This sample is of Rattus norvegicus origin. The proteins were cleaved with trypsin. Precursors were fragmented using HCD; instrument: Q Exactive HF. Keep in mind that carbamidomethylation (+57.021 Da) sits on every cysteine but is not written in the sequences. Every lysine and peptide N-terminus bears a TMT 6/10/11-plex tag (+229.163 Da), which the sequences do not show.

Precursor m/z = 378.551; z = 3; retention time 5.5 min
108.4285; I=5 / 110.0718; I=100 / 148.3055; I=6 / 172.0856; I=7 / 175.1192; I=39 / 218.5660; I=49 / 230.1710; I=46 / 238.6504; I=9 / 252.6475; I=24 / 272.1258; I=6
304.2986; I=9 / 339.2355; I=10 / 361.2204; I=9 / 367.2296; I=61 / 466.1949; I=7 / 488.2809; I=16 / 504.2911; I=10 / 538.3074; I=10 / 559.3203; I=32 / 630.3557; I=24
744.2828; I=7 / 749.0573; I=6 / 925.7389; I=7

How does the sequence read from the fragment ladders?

The precursor at m/z 378.551 with charge 3+ has a neutral mass of 1132.631 Da.

Take water plus a proton (19.018) as the start and read the y series from the C-terminus:
y1 175.1192: +156.1014 = R
y(n) 488.2809: +313.1617 = residues not identified by this step
y(n) 559.3203: +71.0394 = A
y(n) 630.3557: +71.0354 = A
From the end of the y ladder to the whole peptide (MH+): 503.28 = possibly H + H, after taking off the terminal +229.16

b ladder, read from the N-terminal end, beginning with a proton (1.007):
b1 367.2296: +366.2223 = H with the terminal +229.16
b2 504.2911: +137.0615 = H

Combined: HHAA[313.1617 Da]R. These steps give only the mass of each gap.

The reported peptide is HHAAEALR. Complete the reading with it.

Gap 313.1617 -> EAL (313.164)
Whole peptide: calculated 1132.630 Da, measured 1132.631.

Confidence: 98%
Peak labels:
* 110.07 = Imm-H
* 175.12 = y1
* 230.17 = whole tag
* 252.65 = b2 2+
* 272.13 = int(AAE)
* 339.24 = a1
* 367.23 = b1
* 488.28 = y4
* 504.29 = b2
* 559.32 = y5
* 630.36 = y6